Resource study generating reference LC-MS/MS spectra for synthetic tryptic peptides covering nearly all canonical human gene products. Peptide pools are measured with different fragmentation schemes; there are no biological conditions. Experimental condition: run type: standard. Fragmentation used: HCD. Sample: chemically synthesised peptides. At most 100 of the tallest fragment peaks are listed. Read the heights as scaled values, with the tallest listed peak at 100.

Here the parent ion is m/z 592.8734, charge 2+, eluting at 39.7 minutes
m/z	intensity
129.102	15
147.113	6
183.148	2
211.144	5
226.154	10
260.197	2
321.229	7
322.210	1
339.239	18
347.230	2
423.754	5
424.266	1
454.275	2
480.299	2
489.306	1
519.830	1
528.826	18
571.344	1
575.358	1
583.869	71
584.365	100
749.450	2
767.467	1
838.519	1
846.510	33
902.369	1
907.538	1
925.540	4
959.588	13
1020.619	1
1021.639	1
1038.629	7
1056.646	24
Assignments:
- prec-NH3++, 584.37
- prec-H2O++, 583.87
- y8, 846.51
- y10, 1056.65
- b3, 339.24
- y10++, 528.83
- y1-H2O, 129.10
- y9, 959.59
- b2, 226.15
- b3-H2O, 321.23
- b10, 1038.63
- y1, 147.11
- y8++, 423.75
- int(PL), 211.14
- b9, 925.54
- y9++, 480.30
- int(PL-CO), 183.15
- y3, 347.23
- y2, 260.20
- b9-H2O++, 454.28
- y7, 749.45
- y5, 489.31
- b8, 838.52
- b10-H2O, 1020.62
- b9-H2O, 907.54
- b3-NH3, 322.21
Top candidate: KPLPFLAASIK
Estimated confidence: 0.99
Mass error: -0.5 ppm
Matched intensity: 98%
Bonds covered: 8 of 10
Residues the ladder does not order: F5-L6